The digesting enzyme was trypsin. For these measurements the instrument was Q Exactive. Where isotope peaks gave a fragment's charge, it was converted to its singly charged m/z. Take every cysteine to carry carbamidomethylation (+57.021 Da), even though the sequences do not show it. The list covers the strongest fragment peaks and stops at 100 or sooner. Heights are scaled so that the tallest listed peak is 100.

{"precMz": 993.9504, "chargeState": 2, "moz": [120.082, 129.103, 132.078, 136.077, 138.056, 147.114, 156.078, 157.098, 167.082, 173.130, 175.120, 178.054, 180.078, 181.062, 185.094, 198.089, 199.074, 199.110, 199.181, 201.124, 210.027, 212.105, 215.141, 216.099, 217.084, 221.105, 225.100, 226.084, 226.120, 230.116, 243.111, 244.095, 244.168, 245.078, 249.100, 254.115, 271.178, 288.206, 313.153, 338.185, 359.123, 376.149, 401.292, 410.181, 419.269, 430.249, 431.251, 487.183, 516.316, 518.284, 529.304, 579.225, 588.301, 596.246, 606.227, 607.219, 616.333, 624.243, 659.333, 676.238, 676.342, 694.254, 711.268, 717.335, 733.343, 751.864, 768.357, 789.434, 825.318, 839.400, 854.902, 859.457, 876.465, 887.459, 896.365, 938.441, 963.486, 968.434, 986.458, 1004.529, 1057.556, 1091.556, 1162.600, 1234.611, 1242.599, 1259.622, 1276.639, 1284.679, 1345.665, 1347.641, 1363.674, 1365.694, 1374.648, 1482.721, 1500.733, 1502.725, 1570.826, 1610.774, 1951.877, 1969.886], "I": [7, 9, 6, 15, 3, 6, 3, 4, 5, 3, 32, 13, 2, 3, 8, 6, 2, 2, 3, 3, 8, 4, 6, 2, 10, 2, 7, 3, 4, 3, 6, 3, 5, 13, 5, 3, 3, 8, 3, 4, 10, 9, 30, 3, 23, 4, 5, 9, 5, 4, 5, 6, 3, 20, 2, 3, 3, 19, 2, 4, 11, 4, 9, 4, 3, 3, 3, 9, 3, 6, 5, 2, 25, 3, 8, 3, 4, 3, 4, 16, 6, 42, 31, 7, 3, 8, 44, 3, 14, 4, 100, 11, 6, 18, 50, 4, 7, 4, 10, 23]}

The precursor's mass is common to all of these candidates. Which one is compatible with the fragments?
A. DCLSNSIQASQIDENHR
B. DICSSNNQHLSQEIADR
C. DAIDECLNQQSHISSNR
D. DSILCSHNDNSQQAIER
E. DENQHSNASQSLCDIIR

It is E, DENQHSNASQSLCDIIR. How many b and y ions match? 1 for A, 1 for B, 1 for C, 2 for D and 20 for E.

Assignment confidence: 0.99
Peaks accounted for: 173.130 -> int. SL-CO | 175.120 -> y1 | 198.089 -> int. SQ-H2O | 201.124 -> int. SL | 216.099 -> int. SQ | 217.084 -> a2 | 225.100 -> int. HS | 226.084 -> int. EN-H2O | 243.111 -> int. NQ | 244.095 -> int. EN | 245.078 -> b2 | 271.178 -> y2-NH3 | 288.206 -> y2 | 359.123 -> b3 | 401.292 -> y3 | 410.181 -> int. HSNA | 487.183 -> b4 | 516.316 -> y4 | 596.246 -> a5 | 606.227 -> b5-H2O | 607.219 -> b5-NH3 | 624.243 -> b5 | 659.333 -> y5-NH3 | 676.342 -> y5 | 694.254 -> b6-NH3 | 711.268 -> b6 | 789.434 -> y6 | 825.318 -> b7 | 876.465 -> y7 | 896.365 -> b8 | 1004.529 -> y8 | 1091.556 -> y9 | 1162.600 -> y10 | 1259.622 -> y11-NH3 | 1276.639 -> y11 | 1345.665 -> y12-H2O | 1363.674 -> y12 | 1482.721 -> y13-H2O | 1500.733 -> y13 | 1610.774 -> y14-H2O